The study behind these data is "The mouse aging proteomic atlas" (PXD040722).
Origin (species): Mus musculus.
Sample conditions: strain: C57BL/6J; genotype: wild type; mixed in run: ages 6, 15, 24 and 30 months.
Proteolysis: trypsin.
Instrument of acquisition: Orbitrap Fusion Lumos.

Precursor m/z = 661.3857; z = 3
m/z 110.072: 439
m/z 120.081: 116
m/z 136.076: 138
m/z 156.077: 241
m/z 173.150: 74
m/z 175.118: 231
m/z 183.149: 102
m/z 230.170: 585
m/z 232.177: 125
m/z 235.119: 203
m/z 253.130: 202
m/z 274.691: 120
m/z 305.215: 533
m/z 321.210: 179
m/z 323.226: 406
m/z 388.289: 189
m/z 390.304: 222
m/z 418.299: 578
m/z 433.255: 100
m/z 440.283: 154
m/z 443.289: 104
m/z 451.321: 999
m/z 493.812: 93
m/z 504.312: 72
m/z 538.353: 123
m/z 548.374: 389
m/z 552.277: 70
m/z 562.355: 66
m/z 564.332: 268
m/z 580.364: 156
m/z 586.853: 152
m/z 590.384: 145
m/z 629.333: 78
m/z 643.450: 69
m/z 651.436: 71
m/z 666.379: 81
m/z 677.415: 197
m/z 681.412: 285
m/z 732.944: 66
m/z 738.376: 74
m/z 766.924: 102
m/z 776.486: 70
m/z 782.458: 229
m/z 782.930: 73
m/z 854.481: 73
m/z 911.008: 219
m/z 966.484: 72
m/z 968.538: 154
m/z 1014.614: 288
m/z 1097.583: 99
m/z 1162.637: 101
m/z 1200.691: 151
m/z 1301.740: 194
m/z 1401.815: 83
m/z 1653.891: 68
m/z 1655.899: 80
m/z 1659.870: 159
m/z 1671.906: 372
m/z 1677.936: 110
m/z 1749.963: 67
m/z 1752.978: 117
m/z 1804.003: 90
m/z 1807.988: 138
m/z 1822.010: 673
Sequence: (tmtpro)-LVGIVGGNASETEK(tmtpro)
Reliability: probable, 90%
Mods: a TMTpro tag on the N-terminus and a TMTpro tag on K14
Formula: C74[13C]14H150N18[15N]4O28
Monoisotopic mass: 1981.1341 Da
Matched intensity: 25%
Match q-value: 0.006
Source protein: A-kinase anchor protein 9 (Akap9, Q70FJ1)
Order not shown by the fragments: V2-E11
Ions assigned:
305.215	intact tag
390.304	a1
418.299	b1
451.321	y1
562.355	y2-H2O
580.364	y2
681.412	y3
782.930	y13++
1301.740	b11